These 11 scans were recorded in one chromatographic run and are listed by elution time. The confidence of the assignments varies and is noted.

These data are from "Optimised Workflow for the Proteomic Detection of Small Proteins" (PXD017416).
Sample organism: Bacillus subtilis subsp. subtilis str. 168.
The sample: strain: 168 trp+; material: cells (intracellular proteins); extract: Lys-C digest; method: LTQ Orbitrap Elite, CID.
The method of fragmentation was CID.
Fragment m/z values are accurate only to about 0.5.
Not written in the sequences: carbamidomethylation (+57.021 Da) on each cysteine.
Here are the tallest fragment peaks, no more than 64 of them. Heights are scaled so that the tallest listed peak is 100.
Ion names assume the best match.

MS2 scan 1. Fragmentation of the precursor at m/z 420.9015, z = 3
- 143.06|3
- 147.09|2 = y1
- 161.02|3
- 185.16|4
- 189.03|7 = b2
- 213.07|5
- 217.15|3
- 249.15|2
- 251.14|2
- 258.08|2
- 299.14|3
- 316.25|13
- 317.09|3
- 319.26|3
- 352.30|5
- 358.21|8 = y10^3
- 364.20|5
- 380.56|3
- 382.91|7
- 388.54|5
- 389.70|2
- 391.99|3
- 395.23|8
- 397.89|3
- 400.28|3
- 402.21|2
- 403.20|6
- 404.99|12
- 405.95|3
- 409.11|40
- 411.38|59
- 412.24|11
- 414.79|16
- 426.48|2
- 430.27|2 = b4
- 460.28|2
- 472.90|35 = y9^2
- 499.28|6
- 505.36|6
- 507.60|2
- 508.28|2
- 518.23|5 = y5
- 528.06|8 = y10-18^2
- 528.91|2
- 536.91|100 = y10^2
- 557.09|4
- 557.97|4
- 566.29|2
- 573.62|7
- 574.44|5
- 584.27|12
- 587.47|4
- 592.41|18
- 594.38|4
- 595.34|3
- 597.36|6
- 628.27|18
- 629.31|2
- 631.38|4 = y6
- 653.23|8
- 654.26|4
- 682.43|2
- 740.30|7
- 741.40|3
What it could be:
1. STQIAQ(+0.98)LGRASK: firm

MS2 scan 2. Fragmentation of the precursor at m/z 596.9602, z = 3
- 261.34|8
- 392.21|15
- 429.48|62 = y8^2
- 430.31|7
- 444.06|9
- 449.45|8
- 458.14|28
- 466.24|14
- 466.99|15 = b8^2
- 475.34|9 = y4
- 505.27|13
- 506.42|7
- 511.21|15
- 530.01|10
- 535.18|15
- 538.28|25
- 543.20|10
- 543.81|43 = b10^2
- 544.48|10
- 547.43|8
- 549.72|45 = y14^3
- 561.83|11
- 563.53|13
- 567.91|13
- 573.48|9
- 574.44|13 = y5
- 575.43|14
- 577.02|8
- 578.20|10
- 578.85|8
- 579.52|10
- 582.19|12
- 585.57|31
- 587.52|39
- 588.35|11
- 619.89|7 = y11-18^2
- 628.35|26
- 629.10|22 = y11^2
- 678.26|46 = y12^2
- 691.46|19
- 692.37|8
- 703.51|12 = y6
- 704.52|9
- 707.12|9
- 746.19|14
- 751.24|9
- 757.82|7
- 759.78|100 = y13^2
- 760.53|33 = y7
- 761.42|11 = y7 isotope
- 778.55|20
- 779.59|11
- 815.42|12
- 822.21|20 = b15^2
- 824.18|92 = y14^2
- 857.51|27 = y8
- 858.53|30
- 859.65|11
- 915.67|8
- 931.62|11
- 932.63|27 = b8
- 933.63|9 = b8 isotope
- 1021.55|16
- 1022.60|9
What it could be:
1. AAQYVRQN(+0.98)PGEVCPAK: tentative
2. AAQYVRQ(+0.98)NPGEVCPAK: speculative
3. AAQ(+0.98)YVRQNPGEVCPAK: speculative

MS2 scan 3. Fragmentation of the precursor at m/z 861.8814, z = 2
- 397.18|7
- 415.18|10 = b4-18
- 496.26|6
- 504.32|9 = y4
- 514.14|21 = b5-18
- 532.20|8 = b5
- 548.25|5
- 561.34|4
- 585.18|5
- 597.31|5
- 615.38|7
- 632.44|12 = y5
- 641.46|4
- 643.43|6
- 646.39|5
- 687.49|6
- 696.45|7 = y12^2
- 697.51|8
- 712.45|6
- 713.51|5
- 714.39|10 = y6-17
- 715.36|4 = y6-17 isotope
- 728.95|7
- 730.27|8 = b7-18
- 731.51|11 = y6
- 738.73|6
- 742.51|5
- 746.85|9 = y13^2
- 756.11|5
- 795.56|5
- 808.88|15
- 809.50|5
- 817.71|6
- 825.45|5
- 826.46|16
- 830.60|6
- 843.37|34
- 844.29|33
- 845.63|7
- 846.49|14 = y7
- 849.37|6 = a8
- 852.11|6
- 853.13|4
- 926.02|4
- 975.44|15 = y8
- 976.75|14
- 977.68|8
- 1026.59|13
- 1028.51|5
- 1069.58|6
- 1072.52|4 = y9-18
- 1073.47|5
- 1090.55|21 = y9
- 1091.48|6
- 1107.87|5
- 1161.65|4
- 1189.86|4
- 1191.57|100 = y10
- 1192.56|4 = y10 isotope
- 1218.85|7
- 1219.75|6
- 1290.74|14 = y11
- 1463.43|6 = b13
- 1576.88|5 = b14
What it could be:
1. DDTTVTDEDVQN(+0.98)ELK: good
2. DDTTVTDEDVQ(+0.98)NELK: speculative

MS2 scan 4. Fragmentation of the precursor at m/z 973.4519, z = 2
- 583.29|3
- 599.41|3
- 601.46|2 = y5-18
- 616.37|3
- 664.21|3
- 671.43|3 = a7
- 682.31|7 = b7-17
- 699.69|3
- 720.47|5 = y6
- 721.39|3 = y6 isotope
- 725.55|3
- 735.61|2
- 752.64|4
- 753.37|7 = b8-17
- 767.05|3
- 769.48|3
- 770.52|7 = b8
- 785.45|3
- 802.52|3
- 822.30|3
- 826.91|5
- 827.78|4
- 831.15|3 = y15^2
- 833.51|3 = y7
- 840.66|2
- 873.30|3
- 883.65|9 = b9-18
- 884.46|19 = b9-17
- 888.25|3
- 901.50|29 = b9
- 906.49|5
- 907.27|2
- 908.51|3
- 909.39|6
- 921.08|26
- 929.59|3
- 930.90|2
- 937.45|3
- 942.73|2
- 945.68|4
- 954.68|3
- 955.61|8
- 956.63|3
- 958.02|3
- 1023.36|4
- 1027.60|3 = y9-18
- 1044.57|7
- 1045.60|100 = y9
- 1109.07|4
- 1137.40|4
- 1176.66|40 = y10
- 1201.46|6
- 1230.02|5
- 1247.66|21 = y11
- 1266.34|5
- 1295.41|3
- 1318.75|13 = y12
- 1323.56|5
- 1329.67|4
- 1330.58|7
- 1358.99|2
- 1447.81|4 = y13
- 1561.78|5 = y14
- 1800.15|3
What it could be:
1. GEVVNEAAMPDLTDDQ(+0.98)LK: good

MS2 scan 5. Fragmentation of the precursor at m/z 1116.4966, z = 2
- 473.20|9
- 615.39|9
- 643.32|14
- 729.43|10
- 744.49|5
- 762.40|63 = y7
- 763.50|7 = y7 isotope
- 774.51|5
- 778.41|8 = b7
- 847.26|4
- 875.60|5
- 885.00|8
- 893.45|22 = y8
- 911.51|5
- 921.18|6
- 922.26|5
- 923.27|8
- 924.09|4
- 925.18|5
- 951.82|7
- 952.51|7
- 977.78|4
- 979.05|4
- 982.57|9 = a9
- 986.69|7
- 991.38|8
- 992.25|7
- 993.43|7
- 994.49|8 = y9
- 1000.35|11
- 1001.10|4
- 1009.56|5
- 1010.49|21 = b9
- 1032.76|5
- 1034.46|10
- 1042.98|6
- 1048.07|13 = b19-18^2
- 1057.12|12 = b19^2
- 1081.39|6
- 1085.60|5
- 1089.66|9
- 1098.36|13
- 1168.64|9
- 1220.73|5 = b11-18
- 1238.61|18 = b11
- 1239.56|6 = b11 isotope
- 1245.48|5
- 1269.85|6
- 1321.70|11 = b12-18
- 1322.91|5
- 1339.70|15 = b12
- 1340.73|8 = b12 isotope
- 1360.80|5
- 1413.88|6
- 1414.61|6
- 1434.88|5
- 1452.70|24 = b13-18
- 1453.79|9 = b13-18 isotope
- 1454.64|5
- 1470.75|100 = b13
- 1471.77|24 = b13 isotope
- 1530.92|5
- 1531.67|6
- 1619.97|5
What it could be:
1. EHSPDLVTMDITMPEMDGIT: good

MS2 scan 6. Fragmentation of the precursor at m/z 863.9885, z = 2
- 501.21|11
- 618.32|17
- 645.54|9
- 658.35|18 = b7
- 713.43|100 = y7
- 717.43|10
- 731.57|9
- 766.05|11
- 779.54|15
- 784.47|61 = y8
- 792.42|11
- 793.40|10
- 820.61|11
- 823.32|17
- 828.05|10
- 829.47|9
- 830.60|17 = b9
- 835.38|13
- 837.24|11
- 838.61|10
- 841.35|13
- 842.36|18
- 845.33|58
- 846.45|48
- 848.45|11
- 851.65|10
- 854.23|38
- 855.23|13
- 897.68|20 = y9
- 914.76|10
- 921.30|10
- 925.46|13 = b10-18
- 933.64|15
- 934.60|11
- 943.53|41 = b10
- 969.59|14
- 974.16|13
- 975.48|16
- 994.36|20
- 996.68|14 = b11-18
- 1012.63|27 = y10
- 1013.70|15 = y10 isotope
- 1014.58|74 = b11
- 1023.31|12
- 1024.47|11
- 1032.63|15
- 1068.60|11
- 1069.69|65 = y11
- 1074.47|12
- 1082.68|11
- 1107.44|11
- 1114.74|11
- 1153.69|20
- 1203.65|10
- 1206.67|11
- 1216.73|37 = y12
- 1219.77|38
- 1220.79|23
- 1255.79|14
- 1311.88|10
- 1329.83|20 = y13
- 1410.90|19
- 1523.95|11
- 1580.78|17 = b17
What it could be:
1. GGLAVLFGN(+0.98)LAPDGAIIK: firm

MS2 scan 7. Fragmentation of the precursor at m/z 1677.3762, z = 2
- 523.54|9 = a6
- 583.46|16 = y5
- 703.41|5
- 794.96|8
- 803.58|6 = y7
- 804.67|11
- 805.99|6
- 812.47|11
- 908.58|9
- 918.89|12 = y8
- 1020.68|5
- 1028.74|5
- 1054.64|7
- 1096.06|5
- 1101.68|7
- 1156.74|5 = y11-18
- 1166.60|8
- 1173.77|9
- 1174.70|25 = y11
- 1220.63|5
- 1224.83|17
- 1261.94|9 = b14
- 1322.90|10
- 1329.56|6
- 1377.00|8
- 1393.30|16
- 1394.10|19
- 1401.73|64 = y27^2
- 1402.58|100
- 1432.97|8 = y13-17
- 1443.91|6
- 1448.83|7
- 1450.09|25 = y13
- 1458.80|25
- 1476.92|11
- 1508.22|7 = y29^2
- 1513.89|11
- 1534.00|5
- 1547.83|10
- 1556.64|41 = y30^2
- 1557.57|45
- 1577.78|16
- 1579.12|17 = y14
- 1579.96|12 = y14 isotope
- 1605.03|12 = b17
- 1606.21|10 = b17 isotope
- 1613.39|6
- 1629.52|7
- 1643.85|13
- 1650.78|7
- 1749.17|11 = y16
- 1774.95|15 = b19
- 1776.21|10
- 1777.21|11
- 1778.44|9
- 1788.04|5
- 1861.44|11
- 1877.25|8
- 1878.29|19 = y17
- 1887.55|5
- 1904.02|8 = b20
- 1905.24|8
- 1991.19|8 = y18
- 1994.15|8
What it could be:
1. AGIPVIPGSDGPAETLEAVEQFGQAN(+0.98)GYPIIIK via the M+1 peak: fair

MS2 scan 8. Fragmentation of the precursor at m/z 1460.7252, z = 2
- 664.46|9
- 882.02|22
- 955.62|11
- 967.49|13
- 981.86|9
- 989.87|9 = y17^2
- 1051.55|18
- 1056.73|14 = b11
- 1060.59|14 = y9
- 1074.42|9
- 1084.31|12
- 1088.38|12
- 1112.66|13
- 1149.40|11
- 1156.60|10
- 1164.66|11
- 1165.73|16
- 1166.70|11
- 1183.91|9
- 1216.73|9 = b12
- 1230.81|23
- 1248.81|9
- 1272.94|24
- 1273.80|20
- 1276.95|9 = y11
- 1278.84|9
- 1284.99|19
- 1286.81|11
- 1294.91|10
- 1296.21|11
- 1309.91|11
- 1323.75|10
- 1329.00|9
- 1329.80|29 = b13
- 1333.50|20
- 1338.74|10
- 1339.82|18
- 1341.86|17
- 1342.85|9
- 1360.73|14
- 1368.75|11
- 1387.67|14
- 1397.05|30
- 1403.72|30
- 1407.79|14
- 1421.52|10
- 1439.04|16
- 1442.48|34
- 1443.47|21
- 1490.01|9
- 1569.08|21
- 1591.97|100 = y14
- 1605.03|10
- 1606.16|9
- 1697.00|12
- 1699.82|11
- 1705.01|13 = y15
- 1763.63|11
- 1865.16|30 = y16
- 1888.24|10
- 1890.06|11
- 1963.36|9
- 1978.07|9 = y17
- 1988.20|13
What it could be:
1. GFVAPSGVDLICIPAFTDIQIDGEERT: good

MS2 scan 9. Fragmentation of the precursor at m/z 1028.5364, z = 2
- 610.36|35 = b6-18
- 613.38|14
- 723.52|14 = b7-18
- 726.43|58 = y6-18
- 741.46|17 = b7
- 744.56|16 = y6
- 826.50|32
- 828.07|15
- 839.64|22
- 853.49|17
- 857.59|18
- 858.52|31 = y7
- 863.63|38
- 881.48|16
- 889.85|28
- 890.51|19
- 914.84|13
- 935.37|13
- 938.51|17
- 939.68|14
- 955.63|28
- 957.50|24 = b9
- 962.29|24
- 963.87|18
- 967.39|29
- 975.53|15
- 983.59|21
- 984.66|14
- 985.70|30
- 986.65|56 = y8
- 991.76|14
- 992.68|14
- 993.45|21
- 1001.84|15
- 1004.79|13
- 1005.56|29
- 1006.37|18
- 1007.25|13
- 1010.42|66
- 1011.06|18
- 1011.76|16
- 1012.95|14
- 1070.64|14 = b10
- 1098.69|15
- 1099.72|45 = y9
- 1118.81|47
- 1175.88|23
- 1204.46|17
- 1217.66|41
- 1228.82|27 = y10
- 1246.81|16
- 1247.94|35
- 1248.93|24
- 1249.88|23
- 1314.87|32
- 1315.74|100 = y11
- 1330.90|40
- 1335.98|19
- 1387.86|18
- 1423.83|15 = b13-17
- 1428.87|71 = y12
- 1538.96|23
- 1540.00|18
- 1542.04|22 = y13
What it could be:
1. EGAEQIISEIQNQLQ(+0.98)NLK: speculative
2. EGAEQIISEIQNQ(+0.98)LQNLK: speculative
3. EGAEQIISEIQNQLQN(+0.98)LK: speculative
4. EGAEQIISEIQ(+0.98)NQLQNLK: speculative

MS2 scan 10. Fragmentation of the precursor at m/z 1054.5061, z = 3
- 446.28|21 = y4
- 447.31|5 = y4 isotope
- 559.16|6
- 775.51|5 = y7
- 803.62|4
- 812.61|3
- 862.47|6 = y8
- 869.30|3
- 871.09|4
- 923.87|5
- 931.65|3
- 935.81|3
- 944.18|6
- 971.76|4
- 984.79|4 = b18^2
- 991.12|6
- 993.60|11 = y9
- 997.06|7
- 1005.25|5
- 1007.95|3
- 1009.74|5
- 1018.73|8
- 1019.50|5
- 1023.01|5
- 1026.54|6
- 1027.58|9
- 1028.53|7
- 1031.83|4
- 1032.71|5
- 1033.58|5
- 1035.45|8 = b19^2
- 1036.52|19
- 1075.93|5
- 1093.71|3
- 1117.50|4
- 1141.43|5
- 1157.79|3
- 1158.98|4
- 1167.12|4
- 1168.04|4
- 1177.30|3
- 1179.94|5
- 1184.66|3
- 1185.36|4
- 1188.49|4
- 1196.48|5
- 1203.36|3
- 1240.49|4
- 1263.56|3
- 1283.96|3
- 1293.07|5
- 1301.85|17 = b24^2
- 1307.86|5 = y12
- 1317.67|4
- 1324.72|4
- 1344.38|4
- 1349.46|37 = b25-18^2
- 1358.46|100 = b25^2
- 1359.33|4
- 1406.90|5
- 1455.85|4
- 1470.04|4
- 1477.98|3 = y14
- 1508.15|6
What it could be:
1. ADSEDFSFVRDTVITAVNTVMSSEIPSDK via the M+1 peak: good

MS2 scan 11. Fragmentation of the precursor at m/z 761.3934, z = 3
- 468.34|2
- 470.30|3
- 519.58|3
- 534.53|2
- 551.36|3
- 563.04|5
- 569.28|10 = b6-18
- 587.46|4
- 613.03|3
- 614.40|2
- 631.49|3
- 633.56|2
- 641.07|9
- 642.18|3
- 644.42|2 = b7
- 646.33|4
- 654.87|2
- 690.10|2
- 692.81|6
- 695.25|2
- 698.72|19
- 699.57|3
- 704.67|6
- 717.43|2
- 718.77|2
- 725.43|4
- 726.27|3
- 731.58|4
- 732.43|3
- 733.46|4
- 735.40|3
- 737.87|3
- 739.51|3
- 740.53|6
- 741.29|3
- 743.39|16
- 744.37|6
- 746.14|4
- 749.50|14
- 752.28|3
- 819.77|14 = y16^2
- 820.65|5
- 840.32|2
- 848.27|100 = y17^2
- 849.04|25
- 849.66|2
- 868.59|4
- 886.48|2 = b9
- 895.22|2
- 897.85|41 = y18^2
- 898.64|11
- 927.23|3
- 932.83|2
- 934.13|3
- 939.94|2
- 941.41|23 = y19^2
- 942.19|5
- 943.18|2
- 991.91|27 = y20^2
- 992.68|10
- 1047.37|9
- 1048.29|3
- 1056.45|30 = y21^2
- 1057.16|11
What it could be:
1. AVETSVGELDGVSAVHVN(+0.98)LEAGK: fair